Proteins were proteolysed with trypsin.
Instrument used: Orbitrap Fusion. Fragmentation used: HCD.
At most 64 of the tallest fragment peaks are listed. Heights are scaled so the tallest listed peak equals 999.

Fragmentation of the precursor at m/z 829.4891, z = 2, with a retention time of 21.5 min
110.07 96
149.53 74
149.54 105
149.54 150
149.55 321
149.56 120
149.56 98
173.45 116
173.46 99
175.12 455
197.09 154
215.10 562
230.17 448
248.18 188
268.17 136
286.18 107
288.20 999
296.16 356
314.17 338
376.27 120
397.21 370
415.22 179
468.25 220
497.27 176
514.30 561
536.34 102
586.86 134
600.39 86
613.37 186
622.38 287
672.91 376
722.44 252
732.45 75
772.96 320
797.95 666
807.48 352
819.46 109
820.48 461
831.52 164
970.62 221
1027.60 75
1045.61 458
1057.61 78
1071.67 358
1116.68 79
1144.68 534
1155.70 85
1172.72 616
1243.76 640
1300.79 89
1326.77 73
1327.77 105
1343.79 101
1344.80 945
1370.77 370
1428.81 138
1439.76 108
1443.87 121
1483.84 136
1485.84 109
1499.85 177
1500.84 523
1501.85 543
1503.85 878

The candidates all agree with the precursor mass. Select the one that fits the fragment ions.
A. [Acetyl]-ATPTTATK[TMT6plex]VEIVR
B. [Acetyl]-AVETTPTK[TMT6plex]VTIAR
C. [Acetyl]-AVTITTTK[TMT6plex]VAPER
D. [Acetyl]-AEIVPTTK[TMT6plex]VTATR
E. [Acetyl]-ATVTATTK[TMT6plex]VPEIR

Answer: E, [Acetyl]-ATVTATTK[TMT6plex]VPEIR. The b and y ion matches total 6 for A, 3 for B, 6 for C, 3 for D and 23 for E.

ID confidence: 99%
Fragment annotation: 175.12 (y1), 197.09 (b2-H2O), 215.10 (b2), 230.17 (whole tag), 286.18 (a3), 288.20 (y2), 296.16 (b3-H2O), 314.17 (b3), 397.21 (b4-H2O), 415.22 (b4), 468.25 (b5-H2O), 497.27 (y4-NH3), 514.30 (y4), 536.34 (y7^2), 586.86 (y8^2), 613.37 (y5), 622.38 (y9^2), 672.91 (y10^2), 722.44 (y11^2), 772.96 (y12^2), 820.48 (p-H2O^2), 970.62 (y6), 1027.60 (b8-H2O), 1045.61 (b8), 1071.67 (y7), 1116.68 (a9), 1144.68 (b9), 1155.70 (y8-NH3), 1172.72 (y8), 1243.76 (y9), 1327.77 (y10-NH3), 1344.80 (y10), 1370.77 (b11), 1443.87 (y11), 1483.84 (b12)